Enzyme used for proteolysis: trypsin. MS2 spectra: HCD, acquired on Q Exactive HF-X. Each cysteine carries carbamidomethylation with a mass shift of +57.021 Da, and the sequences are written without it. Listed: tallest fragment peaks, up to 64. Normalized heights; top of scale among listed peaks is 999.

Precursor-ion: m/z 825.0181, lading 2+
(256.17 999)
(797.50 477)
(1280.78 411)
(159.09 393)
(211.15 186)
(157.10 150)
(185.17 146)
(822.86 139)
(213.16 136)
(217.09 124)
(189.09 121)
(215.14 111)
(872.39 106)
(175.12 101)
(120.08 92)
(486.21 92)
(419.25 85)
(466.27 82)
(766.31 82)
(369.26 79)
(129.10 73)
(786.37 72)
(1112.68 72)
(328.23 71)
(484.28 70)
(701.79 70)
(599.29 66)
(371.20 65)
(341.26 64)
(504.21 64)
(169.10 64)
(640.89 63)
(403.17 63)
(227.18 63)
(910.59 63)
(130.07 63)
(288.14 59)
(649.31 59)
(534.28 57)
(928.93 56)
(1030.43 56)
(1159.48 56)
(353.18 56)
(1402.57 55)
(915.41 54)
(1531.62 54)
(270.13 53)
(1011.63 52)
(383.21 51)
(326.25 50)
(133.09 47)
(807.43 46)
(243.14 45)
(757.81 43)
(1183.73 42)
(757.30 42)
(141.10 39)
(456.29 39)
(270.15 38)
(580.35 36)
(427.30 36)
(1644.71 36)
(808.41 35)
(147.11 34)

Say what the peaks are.
y1 +K (147.11), y7 (797.50), y8 +I (910.59), y9 +T (1011.63), y10 +T (1112.68), y11 +A (1183.73), y12 +P (1280.78), y12(2+) (640.89), b2 +GV (157.10), b3 +V (256.17), b4 +L (369.26), a2 (129.10), a4 (341.26), int. PAT (270.15), int. PATT (371.20), int. PATTI (484.28), int. PLQLQ (580.35)

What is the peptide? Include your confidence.
GVVLPATTIPLQLQAK (99%)
Likely interfering peptide: SEWTLLVIENEEDEHDDLMR (3+), giving y1 (175.12), b2 (217.09), b3 (403.17), y3 (419.25), b4 (504.21), y4 (534.28), y5 (649.31), y6 (786.37), y7 (915.41), y8 (1030.43), y9 (1159.48), y11 (1402.57), y12 (1531.62), y13 (1644.71)